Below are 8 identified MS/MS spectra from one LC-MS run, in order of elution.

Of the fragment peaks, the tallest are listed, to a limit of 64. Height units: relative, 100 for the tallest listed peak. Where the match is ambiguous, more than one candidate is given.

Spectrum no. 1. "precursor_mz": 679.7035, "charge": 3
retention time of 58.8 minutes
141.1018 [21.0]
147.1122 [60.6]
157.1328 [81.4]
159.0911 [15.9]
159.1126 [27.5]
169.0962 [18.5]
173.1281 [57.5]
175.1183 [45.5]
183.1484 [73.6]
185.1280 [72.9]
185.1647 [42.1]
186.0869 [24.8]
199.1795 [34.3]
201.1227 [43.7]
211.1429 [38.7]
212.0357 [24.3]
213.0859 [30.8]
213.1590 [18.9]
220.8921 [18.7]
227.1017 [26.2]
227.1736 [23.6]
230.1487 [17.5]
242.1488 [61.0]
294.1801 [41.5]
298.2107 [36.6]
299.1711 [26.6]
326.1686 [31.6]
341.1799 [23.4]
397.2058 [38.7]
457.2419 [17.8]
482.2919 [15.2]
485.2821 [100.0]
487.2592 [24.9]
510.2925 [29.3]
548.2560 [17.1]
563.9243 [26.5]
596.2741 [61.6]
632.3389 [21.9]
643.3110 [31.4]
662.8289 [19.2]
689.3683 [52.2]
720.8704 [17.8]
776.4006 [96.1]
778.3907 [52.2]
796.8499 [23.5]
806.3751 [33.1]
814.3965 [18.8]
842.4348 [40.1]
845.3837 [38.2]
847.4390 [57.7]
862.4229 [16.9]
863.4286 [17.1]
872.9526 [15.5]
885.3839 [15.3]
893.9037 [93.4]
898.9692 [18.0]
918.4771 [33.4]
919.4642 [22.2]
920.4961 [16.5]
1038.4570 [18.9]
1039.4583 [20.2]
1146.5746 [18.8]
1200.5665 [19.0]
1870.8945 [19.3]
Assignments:
147.1122,y1 +K
1200.5665,y10
778.3907,y13(2+) +NLQ
185.1280,b2 +AI
298.2107,b3 +L
230.1487,y2-18
918.4771,y16-17(2+)
157.1328,a2
Proposed sequence: AILLANLQESQTQLEHTK [highly likely]
Error: -0.8 ppm; Explained intensity: 17%; Backbone bonds with an ion: 5 of 17; Protein: Protein bicaudal D homolog 1 (BICD1, Q96G01); Protein positions: 341-358

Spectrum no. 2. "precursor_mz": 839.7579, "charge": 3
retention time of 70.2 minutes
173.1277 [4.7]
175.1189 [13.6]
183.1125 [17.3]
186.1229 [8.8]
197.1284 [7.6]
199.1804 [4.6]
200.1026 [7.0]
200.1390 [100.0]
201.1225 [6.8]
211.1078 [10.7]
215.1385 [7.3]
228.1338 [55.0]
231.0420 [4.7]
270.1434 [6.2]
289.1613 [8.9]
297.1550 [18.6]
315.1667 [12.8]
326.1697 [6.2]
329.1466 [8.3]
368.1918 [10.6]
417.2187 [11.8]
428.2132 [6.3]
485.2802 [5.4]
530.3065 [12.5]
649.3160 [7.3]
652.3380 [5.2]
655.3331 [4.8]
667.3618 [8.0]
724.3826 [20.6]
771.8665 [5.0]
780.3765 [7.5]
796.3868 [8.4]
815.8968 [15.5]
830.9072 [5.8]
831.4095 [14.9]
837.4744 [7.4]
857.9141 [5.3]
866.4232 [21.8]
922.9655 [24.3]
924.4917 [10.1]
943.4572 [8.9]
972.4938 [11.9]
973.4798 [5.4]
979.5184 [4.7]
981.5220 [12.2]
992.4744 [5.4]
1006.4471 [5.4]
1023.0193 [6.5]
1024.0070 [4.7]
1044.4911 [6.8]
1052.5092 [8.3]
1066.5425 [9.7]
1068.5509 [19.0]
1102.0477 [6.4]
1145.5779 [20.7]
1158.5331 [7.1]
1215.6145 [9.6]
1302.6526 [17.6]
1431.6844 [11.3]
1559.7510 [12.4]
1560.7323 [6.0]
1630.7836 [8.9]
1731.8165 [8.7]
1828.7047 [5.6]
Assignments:
175.1189,y1 +R
289.1613,y2 +N
417.2187,y3 +Q
530.3065,y4 +L
667.3618,y5 +H
724.3826,y6 +G
837.4744,y7 +L
924.4917,y8 +S
981.5220,y9 +G
1068.5509,y10 +S
1431.6844,y13 +ESF
1559.7510,y14 +Q
780.3765,y14(2+)
1630.7836,y15 +A
815.8968,y15(2+)
1731.8165,y16 +T
866.4232,y16(2+)
922.9655,y17(2+) +L
972.4938,y18(2+) +V
1023.0193,y19(2+) +T
1066.5425,y20(2+) +S
1102.0477,y21(2+) +A
1145.5779,y22(2+) +S
228.1338,b2 +NL
315.1667,b3 +S
1215.6145,b12
1302.6526,b13 +S
771.8665,y14-17(2+)
857.9141,y16-17(2+)
211.1078,b2-17
297.1550,b3-18
368.1918,b4-18
655.3331,b7-18
200.1390,a2
173.1277,int. LS-28
183.1125,int. LS-18
197.1284,int. LT-18
200.1026,int. AQ
201.1225,int. LS
215.1385,int. LT
329.1466,int. AQE
Proposed sequence: NLSASTVLTAQESFSGSLGHLQNR [almost certain]
Error: -4.0 ppm; Explained intensity: 80%; Backbone bonds with an ion: 22 of 23; Protein: Dual specificity protein kinase TTK (TTK, P33981); Protein positions: 202-225

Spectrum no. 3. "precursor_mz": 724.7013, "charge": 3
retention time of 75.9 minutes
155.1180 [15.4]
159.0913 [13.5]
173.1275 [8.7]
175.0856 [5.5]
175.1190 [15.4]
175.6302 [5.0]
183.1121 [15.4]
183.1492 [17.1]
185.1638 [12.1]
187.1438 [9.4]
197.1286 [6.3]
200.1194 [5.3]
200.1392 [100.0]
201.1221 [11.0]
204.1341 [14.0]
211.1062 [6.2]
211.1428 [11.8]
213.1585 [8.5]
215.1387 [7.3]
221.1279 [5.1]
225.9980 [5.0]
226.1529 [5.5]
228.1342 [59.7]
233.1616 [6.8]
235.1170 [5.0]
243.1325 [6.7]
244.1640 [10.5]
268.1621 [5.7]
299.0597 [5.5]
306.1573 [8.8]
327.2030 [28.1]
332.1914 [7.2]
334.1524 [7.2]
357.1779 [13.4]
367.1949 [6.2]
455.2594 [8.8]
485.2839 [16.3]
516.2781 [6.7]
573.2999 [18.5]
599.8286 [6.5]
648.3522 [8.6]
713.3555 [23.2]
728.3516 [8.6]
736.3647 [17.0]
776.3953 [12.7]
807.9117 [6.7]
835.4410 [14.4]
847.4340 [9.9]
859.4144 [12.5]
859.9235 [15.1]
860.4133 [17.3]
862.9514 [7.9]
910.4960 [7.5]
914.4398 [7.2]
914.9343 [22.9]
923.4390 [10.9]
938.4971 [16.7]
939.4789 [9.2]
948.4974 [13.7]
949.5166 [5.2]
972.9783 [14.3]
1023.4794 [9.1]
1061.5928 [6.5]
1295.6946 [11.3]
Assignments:
204.1341,y2 +GK
332.1914,y4 +GA
516.2781,y6 +PS
573.2999,y7 +G
736.3647,y8 +Y
835.4410,y9 +V
948.4974,y10 +L
1061.5928,y11 +L
599.8286,y12(2+) +H
1295.6946,y13 +P
648.3522,y13(2+)
807.9117,y16(2+) +GDF
859.4144,y17(2+) +C
923.4390,y18(2+) +Q
972.9783,y19(2+) +V
228.1342,b2 +NL
327.2030,b3 +V
455.2594,b4 +Q
914.4398,y18-18(2+)
914.9343,y18-17(2+)
211.1062,b2-17
200.1392,a2
185.1638,int. LV-28
213.1585,int. LV
235.1170,int. PH
859.9235,y17(2+) iso1
Proposed sequence: NLVQCGDFPHLLVYGPSGAGK [almost certain]
Error: -0.6 ppm; Explained intensity: 54%; Backbone bonds with an ion: 14 of 20; Protein: Replication factor C subunit 3 (RFC3, P40938); Protein positions: 28-48

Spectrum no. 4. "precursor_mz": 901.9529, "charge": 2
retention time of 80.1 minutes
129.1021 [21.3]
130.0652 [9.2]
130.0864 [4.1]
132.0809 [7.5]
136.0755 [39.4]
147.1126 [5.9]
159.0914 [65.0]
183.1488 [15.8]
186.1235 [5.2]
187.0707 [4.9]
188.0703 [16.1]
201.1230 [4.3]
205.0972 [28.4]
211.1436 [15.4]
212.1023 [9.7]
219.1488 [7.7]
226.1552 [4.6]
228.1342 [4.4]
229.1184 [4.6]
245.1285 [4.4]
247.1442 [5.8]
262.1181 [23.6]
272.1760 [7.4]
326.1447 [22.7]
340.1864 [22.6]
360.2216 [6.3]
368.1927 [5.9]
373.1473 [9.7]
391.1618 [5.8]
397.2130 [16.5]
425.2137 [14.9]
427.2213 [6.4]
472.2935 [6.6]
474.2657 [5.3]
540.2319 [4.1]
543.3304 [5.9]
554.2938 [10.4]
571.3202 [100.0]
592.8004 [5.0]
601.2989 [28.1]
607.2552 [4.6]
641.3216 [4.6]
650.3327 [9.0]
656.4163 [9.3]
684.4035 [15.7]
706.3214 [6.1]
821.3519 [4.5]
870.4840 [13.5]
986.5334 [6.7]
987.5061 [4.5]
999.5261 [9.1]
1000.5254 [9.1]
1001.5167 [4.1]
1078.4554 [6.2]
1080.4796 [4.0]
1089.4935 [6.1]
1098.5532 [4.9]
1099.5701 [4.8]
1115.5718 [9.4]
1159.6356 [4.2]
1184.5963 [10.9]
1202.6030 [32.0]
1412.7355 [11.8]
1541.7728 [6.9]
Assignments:
205.0972,y1 +W
262.1181,y2 +G
391.1618,y3 +E
601.2989,y5 +PL
226.1552,b2 +KP
472.2935,b4 +FV
543.3304,b5 +A
656.4163,b6 +L
986.5334,b10
1115.5718,b11 +E
1202.6030,b12 +S
650.3327,b13(2+) +P
1412.7355,b14 +L
1541.7728,b15 +E
373.1473,y3-18
1098.5532,b11-17
1184.5963,b12-18
592.8004,b12-18(2+)
641.3216,b13-18(2+)
340.1864,int. PLE
427.2213,int. ESPL
159.0914,imm W
Proposed sequence: KPFVALGSGEESPLEGW [almost certain]
Error: +1.4 ppm; Explained intensity: 40%; Backbone bonds with an ion: 11 of 16; Protein: tRNA-dihydrouridine(20) synthase [NAD(P)+]-like (DUS2, Q9NX74); Protein positions: 477-493
Likely also present: MSMKEVDEQMLNVQNKNSSYFVEWIPNNVK (4+), giving y1 147.1126, y3 360.2216, y4 474.2657, y5 571.3202, b5 607.2552, y6 684.4035, b6 706.3214, b7 821.3519, y7 870.4840, y8 999.5261, b9 1078.4554

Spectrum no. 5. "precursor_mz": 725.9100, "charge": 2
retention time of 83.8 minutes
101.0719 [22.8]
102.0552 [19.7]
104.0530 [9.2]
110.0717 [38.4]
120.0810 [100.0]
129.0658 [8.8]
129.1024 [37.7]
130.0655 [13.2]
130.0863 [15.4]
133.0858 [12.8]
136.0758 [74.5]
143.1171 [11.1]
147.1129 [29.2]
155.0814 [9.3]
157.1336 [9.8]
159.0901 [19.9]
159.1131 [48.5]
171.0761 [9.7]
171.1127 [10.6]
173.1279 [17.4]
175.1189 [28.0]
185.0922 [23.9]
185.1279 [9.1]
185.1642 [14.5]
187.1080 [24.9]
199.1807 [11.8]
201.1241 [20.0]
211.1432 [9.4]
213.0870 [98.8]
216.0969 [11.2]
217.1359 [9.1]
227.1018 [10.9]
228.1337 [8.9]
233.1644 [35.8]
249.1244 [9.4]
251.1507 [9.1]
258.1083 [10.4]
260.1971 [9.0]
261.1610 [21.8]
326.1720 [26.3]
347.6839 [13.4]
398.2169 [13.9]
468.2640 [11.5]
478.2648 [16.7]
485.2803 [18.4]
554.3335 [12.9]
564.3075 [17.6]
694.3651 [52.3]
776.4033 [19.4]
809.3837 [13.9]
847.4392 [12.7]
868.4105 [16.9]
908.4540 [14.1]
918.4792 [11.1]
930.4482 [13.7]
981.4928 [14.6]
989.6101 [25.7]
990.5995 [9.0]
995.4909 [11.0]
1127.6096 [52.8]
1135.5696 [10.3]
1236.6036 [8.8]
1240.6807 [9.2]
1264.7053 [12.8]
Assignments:
147.1129,y1 +K
260.1971,y2 +L
989.6101,y9
1264.7053,y12 +STS
187.1080,b2 +SV
129.1024,y1-18
130.0863,y1-17
159.1131,a2
120.0810,imm F
Proposed sequence: SVSTSPSILTAFLK [highly likely]
Error: -1.7 ppm; Explained intensity: 23%; Backbone bonds with an ion: 4 of 13; Protein: G protein-regulated inducer of neurite outgrowth 3 (GPRIN3, Q6ZVF9); Protein positions: 332-345

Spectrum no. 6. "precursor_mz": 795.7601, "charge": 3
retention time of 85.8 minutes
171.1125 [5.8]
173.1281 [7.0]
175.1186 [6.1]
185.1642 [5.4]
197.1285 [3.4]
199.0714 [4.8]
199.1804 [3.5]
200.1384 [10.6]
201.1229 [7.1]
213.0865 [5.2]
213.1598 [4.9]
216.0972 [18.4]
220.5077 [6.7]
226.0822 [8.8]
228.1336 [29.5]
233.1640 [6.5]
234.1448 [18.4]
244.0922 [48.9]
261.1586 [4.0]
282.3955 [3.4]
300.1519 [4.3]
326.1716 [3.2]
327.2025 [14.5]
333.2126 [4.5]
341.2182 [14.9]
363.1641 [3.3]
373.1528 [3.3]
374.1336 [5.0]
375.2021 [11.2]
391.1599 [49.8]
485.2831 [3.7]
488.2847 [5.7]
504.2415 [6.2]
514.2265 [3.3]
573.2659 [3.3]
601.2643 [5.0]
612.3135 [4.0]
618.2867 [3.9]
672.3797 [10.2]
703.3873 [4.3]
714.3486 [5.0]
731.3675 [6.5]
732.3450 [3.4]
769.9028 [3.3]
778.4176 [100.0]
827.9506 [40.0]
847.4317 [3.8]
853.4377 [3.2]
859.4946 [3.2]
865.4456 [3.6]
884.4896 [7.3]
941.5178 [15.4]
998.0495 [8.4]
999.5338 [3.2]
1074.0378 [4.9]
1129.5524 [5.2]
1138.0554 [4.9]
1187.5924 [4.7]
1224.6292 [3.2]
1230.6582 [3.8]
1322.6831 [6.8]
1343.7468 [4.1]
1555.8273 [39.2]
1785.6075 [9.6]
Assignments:
234.1448,y2 +SK
333.2126,y3 +V
703.3873,y7
859.4946,y8 +R
1230.6582,y11 +EEI
1343.7468,y12 +I
672.3797,y12(2+)
1555.8273,y14 +PD
778.4176,y14(2+)
827.9506,y15(2+) +V
884.4896,y16(2+) +L
941.5178,y17(2+) +N
998.0495,y18(2+) +L
244.0922,b2 +NE
391.1599,b3 +F
504.2415,b4 +L
618.2867,b5 +N
731.3675,b6 +L
769.9028,y14-17(2+)
226.0822,b2-18
373.1528,b3-18
374.1336,b3-17
601.2643,b5-17
714.3486,b6-17
216.0972,a2
363.1641,a3
185.1642,int. LV-28
197.1285,int. VP
200.1384,int. LN-28
213.0865,int. PD
213.1598,int. LV
228.1336,int. LN
233.1640,int. FL-28
261.1586,int. FL
326.1716,int. PDI
327.2025,int. NLV
341.2182,int. LNL
375.2021,int. FLN
488.2847,int. FLNL
Proposed sequence: NEFLNLVPDIEEIRPSSVVSK [almost certain]
Error: -0.1 ppm; Explained intensity: 82%; Backbone bonds with an ion: 12 of 20; Protein: Kinesin-like protein KIF1B (KIF1B, O60333); Protein positions: 1684-1704

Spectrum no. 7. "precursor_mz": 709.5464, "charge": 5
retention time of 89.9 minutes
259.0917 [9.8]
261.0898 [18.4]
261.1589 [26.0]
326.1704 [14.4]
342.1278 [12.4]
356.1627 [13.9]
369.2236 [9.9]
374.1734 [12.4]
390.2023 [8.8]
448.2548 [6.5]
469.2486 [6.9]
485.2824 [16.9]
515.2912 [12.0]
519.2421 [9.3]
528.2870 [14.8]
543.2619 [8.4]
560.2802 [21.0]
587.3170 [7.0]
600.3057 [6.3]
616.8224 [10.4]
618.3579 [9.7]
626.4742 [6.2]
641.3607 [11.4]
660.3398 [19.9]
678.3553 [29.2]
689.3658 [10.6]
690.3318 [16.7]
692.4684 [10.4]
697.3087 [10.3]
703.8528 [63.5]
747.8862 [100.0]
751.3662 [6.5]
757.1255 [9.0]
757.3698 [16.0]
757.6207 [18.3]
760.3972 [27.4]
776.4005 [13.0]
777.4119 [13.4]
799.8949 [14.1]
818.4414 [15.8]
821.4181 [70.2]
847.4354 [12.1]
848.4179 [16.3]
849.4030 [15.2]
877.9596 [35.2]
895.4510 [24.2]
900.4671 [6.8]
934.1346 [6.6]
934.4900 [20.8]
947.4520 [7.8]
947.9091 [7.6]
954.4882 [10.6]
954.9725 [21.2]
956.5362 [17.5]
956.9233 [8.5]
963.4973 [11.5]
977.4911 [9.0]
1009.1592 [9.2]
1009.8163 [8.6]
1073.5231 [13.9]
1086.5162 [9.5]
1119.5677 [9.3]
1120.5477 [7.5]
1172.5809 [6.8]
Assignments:
543.2619,y5
690.3318,y6 +F
560.2802,y10(2+)
616.8224,y11(2+) +I
660.3398,y12(2+) +S
703.8528,y13(2+) +S
760.3972,y14(2+) +I
895.4510,y24(3+)
1009.1592,y27(3+) +PED
261.1589,b2 +LF
390.2023,b3 +E
519.2421,b4 +E
900.4671,y8-17
947.9091,b16-17(2+)
342.1278,int. PED
Proposed sequence: LFEEPEDPSNRSFFSEIISSISDVKFSHSGR [highly likely]
Error: +0.1 ppm; Explained intensity: 26%; Backbone bonds with an ion: 11 of 30; Protein: Serine/threonine-protein phosphatase 2A 55 kDa regulatory subunit B alpha isoform (PPP2R2A, P63151); Protein positions: 268-298

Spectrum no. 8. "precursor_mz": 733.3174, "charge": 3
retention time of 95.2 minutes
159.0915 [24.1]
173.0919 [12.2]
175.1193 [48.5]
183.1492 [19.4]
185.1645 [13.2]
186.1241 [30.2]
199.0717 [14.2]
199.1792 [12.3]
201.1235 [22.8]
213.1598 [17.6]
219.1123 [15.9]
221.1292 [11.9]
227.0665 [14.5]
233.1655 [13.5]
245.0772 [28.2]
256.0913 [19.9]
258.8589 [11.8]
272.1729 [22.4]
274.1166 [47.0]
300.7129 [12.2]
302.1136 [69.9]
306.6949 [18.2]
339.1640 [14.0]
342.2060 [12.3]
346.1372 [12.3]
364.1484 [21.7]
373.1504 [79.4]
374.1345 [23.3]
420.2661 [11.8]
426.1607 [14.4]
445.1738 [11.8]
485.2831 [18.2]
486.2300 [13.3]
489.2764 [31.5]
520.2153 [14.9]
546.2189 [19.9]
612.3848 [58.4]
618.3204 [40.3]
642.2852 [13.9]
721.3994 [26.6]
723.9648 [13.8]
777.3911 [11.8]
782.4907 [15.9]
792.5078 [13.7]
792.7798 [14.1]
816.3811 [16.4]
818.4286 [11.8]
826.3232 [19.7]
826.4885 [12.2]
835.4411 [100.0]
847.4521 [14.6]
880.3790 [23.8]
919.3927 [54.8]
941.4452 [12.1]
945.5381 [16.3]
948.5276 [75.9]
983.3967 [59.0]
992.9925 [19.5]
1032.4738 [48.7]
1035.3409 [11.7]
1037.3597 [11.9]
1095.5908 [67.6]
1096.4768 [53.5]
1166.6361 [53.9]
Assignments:
175.1193,y1 +R
489.2764,y4 +SNL
618.3204,y5 +E
880.3790,y7 +M[Oxidation]D
983.3967,y8 +C
1096.4768,y9 +L
245.0772,b2 +ED
826.3232,b7
816.3811,y7-64
919.3927,y8-64
1032.4738,y9-64
227.0665,b2-18
374.1345,b3-18
445.1738,b4-18
546.2189,b5-18
364.1484,a3
Proposed sequence: EDFATFDYILCM[Oxidation]DESNLR [highly likely]
Error: -1.8 ppm; Explained intensity: 30%; Backbone bonds with an ion: 8 of 17; Protein: Low molecular weight phosphotyrosine protein phosphatase (ACP1, P24666); Protein positions: 81-98

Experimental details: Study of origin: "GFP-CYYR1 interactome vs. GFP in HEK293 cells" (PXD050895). This sample is of Homo sapiens origin. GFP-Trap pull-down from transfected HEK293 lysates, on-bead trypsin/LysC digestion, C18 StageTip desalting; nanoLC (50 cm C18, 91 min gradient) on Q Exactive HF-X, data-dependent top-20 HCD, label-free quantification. Recorded for this sample: strain: HEK293; material: cell lysate; extract: GFP-Trap affinity pull-down. The digest was prepared with trypsin. Which instrument and fragmentation? Q Exactive HF-X and HCD.